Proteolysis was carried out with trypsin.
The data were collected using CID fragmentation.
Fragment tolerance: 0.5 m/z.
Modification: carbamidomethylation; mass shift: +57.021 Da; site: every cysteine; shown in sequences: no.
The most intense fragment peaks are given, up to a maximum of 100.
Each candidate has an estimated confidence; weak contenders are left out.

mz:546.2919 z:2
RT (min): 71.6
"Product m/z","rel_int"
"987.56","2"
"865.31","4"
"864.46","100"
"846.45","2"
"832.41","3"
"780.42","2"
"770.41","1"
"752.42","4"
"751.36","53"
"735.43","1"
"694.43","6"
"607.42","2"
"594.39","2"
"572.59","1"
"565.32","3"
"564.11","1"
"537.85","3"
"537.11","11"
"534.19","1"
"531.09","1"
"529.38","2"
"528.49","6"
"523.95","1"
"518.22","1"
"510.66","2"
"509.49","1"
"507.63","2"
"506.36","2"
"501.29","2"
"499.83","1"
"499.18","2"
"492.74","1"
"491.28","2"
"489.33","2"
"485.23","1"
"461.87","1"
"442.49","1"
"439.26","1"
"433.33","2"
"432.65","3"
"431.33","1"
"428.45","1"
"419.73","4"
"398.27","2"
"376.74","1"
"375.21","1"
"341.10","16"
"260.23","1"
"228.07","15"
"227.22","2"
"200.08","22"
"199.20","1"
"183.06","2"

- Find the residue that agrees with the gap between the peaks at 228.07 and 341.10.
  The interval measures 113.03 and matches leucine or isoleucine (L/I), residue mass 113.08.

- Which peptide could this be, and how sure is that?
  NIIGSTMDLK
Confidence: confident, 99%

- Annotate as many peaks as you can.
  y6 at 694.43; y7 at 751.36; y8 at 864.46; y8(2+) at 432.65; b2 at 228.07; b3 at 341.10; b8 at 832.41; y8-H2O at 846.45; a2 at 200.08; precursor-H2O(2+) at 537.11; y7 iso1 at 752.42; y8 iso1 at 865.31